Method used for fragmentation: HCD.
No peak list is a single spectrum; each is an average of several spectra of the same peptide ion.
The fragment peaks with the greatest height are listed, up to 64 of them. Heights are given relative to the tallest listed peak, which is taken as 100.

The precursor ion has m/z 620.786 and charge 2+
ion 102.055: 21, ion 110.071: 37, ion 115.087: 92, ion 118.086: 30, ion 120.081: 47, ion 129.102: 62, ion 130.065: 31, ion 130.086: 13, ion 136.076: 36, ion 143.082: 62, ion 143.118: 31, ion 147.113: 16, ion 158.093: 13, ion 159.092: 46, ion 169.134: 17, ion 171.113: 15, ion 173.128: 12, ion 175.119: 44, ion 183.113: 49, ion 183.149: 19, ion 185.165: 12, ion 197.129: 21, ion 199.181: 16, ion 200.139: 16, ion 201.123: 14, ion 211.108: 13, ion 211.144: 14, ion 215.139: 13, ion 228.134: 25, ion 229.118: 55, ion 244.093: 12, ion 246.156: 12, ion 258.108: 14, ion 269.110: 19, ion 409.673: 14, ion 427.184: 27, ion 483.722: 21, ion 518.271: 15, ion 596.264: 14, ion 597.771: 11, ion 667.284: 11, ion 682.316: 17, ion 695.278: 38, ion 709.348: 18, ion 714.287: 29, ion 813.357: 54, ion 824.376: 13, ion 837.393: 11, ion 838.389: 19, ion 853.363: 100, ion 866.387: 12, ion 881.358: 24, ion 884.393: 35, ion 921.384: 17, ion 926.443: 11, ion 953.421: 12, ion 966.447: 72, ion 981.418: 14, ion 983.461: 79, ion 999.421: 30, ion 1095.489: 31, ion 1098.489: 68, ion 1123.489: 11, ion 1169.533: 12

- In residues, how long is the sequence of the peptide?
  11 residues in total.

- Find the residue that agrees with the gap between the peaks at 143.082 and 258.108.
  With a residue mass of 115.027, aspartate (D) matches the gap of 115.026.

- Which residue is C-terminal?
  Valine, symbol V.

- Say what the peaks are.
  118.086 (y(1) +V), 269.110 (y(2) +E[Cation:Na]), 682.316 (y(5) +NWL), 813.357 (y(6) +M), 926.443 (y(7) +I), 983.461 (y(8) +G), 1098.489 (y(9) +D), 1169.533 (y(10) +A), 143.082 (b(2) +AA), 258.108 (b(3) +D), 1123.489 (b(10)), 115.087 (a(2)), 1095.489 (a(10)), 244.093 (internal ADG), 159.092 (W immonium)

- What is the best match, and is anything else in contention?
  {"AADGIMNWLEV, carrying a sodium ion in place of a proton (+21.982 Da) at an undetermined site": "secure"}

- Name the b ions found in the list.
  b2, b3 and b10.

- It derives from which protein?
  Glutamate synthase [NADPH] small chain (gltD, P09832), residues 462 to 472.